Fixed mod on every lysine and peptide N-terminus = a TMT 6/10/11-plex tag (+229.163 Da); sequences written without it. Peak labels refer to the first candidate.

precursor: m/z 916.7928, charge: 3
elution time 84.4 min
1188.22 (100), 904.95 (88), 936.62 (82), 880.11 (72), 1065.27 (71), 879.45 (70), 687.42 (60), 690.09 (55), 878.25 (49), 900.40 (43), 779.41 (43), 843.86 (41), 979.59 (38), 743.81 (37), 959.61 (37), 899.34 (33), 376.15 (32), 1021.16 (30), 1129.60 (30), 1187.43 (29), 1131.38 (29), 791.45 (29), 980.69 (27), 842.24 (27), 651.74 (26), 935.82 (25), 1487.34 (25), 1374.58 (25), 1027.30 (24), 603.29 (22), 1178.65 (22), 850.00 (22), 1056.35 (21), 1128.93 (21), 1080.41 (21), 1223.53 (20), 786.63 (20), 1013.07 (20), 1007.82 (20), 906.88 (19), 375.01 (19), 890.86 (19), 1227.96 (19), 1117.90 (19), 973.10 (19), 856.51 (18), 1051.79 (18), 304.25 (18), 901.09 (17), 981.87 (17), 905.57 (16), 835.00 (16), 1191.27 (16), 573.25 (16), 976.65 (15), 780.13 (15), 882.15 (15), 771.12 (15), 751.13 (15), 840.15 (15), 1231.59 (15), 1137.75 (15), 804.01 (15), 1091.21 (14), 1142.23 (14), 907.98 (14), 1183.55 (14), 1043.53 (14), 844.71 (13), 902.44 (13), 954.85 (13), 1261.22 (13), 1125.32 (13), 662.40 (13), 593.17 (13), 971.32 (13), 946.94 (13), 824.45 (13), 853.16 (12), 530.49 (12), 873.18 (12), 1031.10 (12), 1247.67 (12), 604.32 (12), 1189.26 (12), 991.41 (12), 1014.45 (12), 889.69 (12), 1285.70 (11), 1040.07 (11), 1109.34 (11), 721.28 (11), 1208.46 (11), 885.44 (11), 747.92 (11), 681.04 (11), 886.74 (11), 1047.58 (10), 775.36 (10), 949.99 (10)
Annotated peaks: y3 +AER (375.01); y5 +EV (603.29); y6 +S (690.09); y7 +T (791.45); y8 +S (878.25); y9 +L (991.41); y11 +EA (1191.27); y17++ (882.15); y21++ (1131.38); b10++ (687.42); b11++ +I (743.81); b12++ +A (779.41); b13++ +E (843.86); b14++ +A (879.45); b15++ +L (935.82); b16++ +S (979.59); b20++ (1187.43)
Matches:
1) EQWLEAMQGAIAEALSTSEVAER, 90%
Formula: C115[13C]4H191N30[15N]O41S | Monoisotopic mass: 2747.3639 Da | Explained intensity: 25% | Stretches of unproven order: E1-Q2, W3-A6, M7-A10, E19-V20, A21-R23

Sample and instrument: The biological source of the sample is Homo sapiens. Sample details: material: nuclear lysate; extract: streptavidin enrichment of biotin-tagged chromatin proteins. The proteins underwent trypsin digestion. The instrument was LTQ Orbitrap, and the fragmentation method was CID. Fragment masses are of low resolution, good to about 0.5 m/z.